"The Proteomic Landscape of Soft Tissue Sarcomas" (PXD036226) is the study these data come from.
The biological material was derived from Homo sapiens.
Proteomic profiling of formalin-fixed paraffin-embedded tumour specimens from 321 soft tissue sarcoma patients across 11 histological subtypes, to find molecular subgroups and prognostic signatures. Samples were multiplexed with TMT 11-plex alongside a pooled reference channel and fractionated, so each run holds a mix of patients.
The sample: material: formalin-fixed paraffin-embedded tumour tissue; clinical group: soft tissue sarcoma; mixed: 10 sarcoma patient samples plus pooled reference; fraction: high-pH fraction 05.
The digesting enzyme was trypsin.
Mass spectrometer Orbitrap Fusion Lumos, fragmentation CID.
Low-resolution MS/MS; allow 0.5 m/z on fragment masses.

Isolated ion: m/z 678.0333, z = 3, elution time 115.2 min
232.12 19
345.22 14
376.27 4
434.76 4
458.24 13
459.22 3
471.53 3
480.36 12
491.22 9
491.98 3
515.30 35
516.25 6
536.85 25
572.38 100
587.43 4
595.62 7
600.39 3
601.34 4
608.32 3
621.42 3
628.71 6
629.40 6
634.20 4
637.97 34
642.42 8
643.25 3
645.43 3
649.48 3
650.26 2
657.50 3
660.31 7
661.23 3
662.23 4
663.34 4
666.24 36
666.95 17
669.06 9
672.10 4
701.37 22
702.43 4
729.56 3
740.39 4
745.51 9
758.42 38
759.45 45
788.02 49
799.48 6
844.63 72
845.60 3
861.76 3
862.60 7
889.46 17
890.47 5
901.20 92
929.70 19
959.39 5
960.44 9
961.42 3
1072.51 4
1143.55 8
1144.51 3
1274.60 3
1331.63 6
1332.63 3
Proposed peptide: [+229.1629]-LGN[+0.9840]GVQC[+57.0215]LAMGWGLLGR - moderate; [+229.1629]-LGNGVQ[+0.9840]C[+57.0215]LAMGWGLLGR - very low
The fragments leave the site open.
Protein: Neutrophil elastase (ELANE, P08246) | Species: Homo sapiens
Identified fragments (best match):
ion	m/z
y2	232.12
y3	345.22
y4	458.24
y4 M+1	459.22
b7++	480.36
y5 or b3	515.30
b8++	536.85
b9++ or b4	572.38
b10++	637.97
b11++	666.24
y6	701.37
y6 M+1	702.43
y7-H2O	740.39
y7	758.42
y14++ or b12++	759.45
b13++	788.02
b6	799.48
b14++	844.63
y8	889.46
y8 M+1	890.47
b15++	901.20
b16++	929.70
b7	959.39
y9	960.44
y9 M+1	961.42
b8	1072.51
b9	1143.55
b9 M+1	1144.51
b10	1274.60
b11	1331.63
b11 M+1	1332.63